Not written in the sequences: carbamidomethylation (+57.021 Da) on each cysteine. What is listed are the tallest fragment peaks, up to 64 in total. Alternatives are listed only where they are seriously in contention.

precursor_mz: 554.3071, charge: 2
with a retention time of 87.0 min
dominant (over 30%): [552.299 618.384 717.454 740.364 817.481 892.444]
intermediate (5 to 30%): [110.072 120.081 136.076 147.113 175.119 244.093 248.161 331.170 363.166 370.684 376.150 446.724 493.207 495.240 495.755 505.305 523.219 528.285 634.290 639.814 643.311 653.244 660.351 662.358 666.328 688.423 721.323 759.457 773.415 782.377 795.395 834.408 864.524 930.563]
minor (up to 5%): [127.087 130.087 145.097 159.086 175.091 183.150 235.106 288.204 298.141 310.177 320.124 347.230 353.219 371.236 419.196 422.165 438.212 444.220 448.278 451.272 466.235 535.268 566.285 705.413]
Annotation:
147.113  y1 +K
248.161  y2 +T
347.230  y3 +V
448.278  y4 +T
505.305  y5 +G
618.384  y6 +L
717.454  y7 +V
864.524  y8 +F
244.093  b3 +AGD
130.087  y1-NH3
320.124  internal-GDF
419.196  internal-GDFV
120.081  F immonium
Proposed sequence: AGDFVLGTVTK
Match probability: 0.99
Modified residues: none | Molecular formula: C50H82N12O16 | Calculated monoisotopic mass: 1106.5972 Da | Mass error: +2.2 ppm | Share of listed intensity explained: 24% | Order taken from the database: A1-D3

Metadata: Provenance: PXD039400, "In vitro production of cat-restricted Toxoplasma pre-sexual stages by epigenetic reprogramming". The study's record names Homo sapiens and Toxoplasma gondii RH. Sample details: strain: RH AP2XII-1 mAID / AP2XI-2 mAID; material: infected human foreskin fibroblast cells; genotype: AP2XII-1 and AP2XI-2 conditional double knockdown (auxin-inducible degron); treatment: indole-3-acetic acid (AP2 depletion); time: 48 h; medium: DMEM with 10% fetal bovine serum. Protease: trypsin. The instrument in this experiment was Q Exactive HF.